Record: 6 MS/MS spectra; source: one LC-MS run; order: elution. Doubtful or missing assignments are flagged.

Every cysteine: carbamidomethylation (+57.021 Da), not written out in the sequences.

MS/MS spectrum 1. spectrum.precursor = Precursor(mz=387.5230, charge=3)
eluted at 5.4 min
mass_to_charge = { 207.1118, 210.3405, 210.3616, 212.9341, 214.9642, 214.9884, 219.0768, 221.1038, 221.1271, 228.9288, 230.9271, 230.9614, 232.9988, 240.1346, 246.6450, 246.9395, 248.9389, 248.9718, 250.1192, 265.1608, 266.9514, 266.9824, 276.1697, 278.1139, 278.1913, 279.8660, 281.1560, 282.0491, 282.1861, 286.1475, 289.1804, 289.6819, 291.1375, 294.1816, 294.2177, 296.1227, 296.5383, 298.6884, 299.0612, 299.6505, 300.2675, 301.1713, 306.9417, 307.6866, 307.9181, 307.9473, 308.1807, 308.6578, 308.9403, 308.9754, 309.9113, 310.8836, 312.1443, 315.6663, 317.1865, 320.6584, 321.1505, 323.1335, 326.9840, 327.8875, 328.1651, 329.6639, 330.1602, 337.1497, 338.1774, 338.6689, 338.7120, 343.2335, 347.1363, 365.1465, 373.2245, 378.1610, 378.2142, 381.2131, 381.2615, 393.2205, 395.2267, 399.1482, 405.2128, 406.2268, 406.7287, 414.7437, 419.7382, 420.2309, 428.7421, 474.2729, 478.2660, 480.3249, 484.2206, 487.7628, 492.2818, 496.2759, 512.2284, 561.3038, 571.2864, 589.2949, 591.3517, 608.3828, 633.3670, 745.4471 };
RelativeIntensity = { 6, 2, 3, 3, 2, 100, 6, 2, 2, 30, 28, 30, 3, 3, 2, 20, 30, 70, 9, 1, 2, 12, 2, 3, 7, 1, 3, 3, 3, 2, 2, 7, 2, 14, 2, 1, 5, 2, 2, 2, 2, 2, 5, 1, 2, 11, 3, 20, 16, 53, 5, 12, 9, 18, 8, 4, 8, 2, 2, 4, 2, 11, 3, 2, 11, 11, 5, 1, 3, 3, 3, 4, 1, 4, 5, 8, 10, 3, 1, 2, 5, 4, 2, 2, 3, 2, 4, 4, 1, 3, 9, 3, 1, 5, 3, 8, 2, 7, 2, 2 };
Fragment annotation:
- 282.19: y2 +TR(+6)
- 381.26: y3 +V
- 480.32: y4 +V
- 608.38: y5 +Q
- 745.45: y6 +H
- 373.22: y6(2+)
- 265.16: y2-17
- 591.35: y5-17
- 414.74: y7-98(2+)
- 496.28: y8-98(2+)
- 207.11: a2
Call: AYT(ph)HQVVTR(+6)
Reliability: about even
Observed mass: 1159.547 Da

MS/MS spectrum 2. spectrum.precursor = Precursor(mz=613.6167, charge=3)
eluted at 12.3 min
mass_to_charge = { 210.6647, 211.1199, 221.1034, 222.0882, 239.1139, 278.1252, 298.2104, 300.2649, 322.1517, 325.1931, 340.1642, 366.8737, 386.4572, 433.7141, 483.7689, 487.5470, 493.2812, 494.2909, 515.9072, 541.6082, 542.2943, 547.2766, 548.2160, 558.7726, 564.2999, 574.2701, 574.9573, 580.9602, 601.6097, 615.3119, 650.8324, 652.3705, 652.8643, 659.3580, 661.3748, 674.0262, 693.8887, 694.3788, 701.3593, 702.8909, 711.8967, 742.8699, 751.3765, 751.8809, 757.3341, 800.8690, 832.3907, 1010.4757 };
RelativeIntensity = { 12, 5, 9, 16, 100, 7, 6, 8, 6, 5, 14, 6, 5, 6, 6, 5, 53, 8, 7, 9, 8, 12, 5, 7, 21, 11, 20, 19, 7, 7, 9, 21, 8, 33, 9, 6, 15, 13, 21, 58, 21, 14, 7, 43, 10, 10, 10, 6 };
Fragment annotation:
- 325.19: y3 +SGR(+6)
- 493.28: y5 +PA
- 757.33: y7 +PS(ph)
- 800.87: y15(2+)
- 239.11: b2 +TH
- 340.16: b3 +T
- 659.36: y7-98
- 558.77: y11-98(2+)
- 615.31: y12-98(2+)
- 650.83: y13-98(2+)
- 701.36: y14-98(2+)
- 751.88: y15-98(2+)
- 221.10: b2-18
- 322.15: b3-18
- 211.12: a2
- 580.96: p-98(3+)
Call: THTTALAGR(+6)S(ph)PS(ph)PASGR(+6)
Reliability: highly likely
Modified residues: a heavy SILAC label on R9, phosphorylation on S10, phosphorylation on S12 and a heavy SILAC label on R17
Monoisotopic mass: 1837.8276 Da
Mass error: +0.4 ppm
Bonds covered: 5 of 16
From protein: Serine/arginine repetitive matrix protein 2 (SRRM2, Q9UQ35)
Position in protein: 286-302
Observed mass: 1837.828 Da

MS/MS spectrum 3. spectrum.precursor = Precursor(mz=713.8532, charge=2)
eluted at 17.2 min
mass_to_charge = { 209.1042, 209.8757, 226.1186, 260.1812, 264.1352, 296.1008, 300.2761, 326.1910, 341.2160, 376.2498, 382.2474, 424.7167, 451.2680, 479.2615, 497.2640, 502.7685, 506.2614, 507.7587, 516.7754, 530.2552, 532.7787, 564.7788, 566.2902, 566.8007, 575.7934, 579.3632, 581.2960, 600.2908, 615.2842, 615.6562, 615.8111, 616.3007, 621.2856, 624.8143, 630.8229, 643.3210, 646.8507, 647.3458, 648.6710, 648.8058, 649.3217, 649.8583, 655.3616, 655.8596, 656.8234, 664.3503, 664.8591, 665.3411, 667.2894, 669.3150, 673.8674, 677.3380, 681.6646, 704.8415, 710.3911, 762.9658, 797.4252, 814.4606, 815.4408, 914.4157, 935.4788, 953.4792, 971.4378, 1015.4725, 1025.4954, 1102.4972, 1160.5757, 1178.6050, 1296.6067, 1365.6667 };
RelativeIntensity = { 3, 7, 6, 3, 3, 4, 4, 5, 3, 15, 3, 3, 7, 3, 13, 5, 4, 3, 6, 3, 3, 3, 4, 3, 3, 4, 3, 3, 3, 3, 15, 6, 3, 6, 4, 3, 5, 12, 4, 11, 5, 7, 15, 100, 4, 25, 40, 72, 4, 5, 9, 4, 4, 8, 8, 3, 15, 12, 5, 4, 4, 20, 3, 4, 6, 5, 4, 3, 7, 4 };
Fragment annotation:
- 376.25: y3 +PQK(+4)
- 326.19: b2 +R(+6)Y
- 710.39: b6
- 797.43: b7 +S
- 953.48: b9-98
- 1178.61: b11-98
- 664.86: p-98(2+)
- 704.84: p-18(2+)
Call: R(+6)YPSSISSS(ph)PQK(+4)
Reliability: about even
Other candidates: R(+6)YPSSISS(ph)SPQK(+4) (less likely)
Observed mass: 1425.692 Da

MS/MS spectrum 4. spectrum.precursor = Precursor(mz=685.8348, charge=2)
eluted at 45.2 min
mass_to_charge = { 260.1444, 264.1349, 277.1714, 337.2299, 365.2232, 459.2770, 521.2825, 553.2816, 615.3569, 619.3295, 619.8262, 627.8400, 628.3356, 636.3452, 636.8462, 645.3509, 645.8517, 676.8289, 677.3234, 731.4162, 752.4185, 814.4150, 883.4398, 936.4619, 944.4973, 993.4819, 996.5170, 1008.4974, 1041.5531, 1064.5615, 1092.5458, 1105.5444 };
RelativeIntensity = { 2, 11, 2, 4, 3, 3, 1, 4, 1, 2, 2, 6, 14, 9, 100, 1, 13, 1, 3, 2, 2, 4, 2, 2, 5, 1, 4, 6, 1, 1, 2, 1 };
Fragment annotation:
- 337.23: y3 +GVR(+6)
- 814.42: y7
- 277.17: b2 +NR(+6)
- 883.44: y8-98
- 996.52: y9-98
- 260.14: b2-17
- 459.28: b4-98
- 936.46: b8-98
- 993.48: b9-98
- 1092.55: b10-98
- 636.85: p-98(2+)
- 676.83: p-18(2+)
- 677.32: p-17(2+)
Call: NR(+6)LS(ph)FNSEGVR(+6)
Reliability: highly likely
Modified residues: a heavy SILAC label on R2, phosphorylation on S4 and a heavy SILAC label on R11
Monoisotopic mass: 1369.6542 Da
Mass error: +0.6 ppm
Bonds covered: 3 of 10
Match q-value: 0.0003
From protein: Zinc finger homeobox protein 3 (ZFHX3, Q15911)
Position in protein: 568-578
Observed mass: 1369.655 Da

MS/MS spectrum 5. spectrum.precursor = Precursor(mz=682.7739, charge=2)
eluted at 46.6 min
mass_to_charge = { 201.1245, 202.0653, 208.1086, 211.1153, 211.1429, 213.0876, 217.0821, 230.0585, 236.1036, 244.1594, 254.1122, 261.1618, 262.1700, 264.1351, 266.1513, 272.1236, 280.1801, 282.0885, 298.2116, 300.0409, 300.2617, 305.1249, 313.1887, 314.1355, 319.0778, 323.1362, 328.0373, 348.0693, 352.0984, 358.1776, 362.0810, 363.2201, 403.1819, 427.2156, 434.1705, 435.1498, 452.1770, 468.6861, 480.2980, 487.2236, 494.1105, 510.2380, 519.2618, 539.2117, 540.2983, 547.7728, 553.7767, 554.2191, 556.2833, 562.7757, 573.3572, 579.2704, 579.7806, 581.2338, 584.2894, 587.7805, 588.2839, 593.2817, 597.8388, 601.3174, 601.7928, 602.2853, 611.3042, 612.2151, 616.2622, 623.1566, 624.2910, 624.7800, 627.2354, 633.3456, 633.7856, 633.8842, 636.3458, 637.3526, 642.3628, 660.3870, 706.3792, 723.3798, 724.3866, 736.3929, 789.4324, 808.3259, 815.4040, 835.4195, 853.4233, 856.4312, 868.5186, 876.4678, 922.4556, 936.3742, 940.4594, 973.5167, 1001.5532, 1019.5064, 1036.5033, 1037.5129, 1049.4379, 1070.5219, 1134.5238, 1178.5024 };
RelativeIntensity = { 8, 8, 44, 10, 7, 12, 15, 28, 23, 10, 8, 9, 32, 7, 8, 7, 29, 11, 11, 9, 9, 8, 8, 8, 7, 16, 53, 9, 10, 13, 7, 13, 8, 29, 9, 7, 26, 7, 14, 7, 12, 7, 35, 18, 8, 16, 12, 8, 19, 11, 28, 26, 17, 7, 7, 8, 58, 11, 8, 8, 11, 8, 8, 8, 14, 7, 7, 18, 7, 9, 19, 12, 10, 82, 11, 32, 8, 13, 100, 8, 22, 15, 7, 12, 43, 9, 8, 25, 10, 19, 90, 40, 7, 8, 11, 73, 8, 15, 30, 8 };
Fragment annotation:
- 280.18: y2 +EK(+4)
- 427.22: y3 +M(ox)
- 540.30: y4 +L
- 637.35: y5 +P
- 724.39: y6 +S
- 853.42: y7 +E
- 940.46: y8 +S
- 1037.51: y9 +P
- 519.26: y9(2+)
- 328.04: b2 +CS(ph)
- 262.17: y2-18
- 363.22: y3-64
- 573.36: y5-64
- 660.39: y6-64
- 706.38: y6-18
- 789.43: y7-64
- 835.42: y7-18
- 922.46: y8-18
- 973.52: y9-64
- 1019.51: y9-18
- 553.78: y10-98(2+)
- 230.06: b2-98
- 494.11: b4-18
- 623.16: b5-18
- 300.04: a2
- 633.79: p-98(2+)
- 211.14: internal PL
- 217.08: internal SE
- 314.14: internal PSE
- 358.18: internal PLM(ox)
- 487.22: internal PLM(ox)E
- 611.30: internal PSESPL
Call: CS(ph)PSESPLM(ox)EK(+4)
Reliability: almost certain
Modified residues: phosphorylation on S2, oxidation on M9 and a SILAC label on K11
Monoisotopic mass: 1363.5339 Da
Mass error: -0.5 ppm
Bonds covered: 8 of 10
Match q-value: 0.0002
From protein: Sodium-dependent phosphate transporter 1 (SLC20A1, Q8WUM9)
Position in protein: 264-274
Observed mass: 1363.533 Da

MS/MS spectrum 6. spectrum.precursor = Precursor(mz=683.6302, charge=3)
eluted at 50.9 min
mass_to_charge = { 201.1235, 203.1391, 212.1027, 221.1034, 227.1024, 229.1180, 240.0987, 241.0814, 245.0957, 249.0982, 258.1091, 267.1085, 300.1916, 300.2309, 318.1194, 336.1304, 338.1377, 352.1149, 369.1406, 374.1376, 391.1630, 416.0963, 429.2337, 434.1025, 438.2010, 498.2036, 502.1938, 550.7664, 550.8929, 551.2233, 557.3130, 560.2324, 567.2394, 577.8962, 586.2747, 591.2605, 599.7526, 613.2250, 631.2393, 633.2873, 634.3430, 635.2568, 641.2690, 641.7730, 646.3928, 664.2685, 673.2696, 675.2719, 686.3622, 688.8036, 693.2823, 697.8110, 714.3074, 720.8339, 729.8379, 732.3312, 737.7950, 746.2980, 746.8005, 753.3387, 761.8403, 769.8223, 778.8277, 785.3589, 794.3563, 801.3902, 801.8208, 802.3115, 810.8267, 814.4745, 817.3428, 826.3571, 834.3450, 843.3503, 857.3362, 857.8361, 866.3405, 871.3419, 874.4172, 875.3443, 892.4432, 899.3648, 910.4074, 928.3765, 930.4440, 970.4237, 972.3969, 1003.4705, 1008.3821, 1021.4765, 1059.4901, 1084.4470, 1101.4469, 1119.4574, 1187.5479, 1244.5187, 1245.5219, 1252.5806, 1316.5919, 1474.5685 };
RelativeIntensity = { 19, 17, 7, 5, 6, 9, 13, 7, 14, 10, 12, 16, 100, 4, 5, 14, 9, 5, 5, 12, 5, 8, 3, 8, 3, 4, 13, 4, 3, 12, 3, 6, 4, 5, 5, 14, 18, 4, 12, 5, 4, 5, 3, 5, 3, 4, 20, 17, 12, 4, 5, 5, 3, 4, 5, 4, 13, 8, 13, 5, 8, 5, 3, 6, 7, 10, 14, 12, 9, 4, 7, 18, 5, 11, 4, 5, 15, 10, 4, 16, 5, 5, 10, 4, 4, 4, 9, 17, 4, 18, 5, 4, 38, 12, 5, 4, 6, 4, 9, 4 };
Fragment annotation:
- 203.14: y2 +AL
- 300.19: y3 +P
- 429.23: y4 +E
- 267.11: b2 +EH
- 434.10: b3 +S(ph)
- 693.28: b5 +PR(+6)
- 1119.46: b9
- 560.23: b9(2+)
- 746.80: b12(2+) +PM(ox)E
- 810.83: b13(2+) +Q
- 875.34: b14(2+) +E
- 249.10: b2-18
- 336.13: b3-98
- 416.10: b3-18
- 675.27: b5-18
- 338.14: b5-18(2+)
- 892.44: b8-98
- 972.40: b8-18
- 1021.48: b9-98
- 1101.45: b9-18
- 551.22: b9-18(2+)
- 599.75: b10-18(2+)
- 633.29: b11-98(2+)
- 673.27: b11-18(2+)
- 1474.57: b12-18
- 697.81: b12-98(2+)
- 737.80: b12-18(2+)
- 761.84: b13-98(2+)
- 801.82: b13-18(2+)
- 802.31: b13-17(2+)
- 826.36: b14-98(2+)
- 866.34: b14-18(2+)
- 910.41: b16-98(2+)
- 227.10: internal EP
- 240.10: internal EQ-18
- 245.10: internal PM(ox)
- 258.11: internal EQ
- 374.14: internal EPM(ox)
- 502.19: internal PM(ox)EQ
- 557.31: internal PR(+6)PAE
- 631.24: internal PM(ox)EQE
Call: EHS(ph)PR(+6)PAEEPM(ox)EQEPAL
Reliability: almost certain
Modified residues: phosphorylation on S3, a heavy SILAC label on R5 and oxidation on M11
Monoisotopic mass: 2047.8654 Da
Mass error: +1.7 ppm
Bonds covered: 8 of 16
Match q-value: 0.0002
From protein: Histone deacetylase 5 (HDAC5, Q9UQL6)
Position in protein: 1106-1122
Observed mass: 2047.869 Da

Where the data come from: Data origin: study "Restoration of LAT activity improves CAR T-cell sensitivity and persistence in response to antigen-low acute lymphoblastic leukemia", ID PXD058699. The biological material was derived from Homo sapiens. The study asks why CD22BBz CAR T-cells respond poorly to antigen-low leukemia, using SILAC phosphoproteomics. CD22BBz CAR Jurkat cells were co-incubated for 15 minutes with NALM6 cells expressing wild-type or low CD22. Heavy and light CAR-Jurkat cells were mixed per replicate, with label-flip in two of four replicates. Recorded for this sample: strain: Jurkat (CD22BBz CAR clone) co-incubated with NALM6; material: cells; time: 15 min co-incubation; extract: phosphopeptides (TiO2 and Fe-NTA enrichment); fraction: high pH fraction 5. The digesting enzyme was trypsin. Spectra were recorded on Q Exactive HF-X using HCD fragmentation.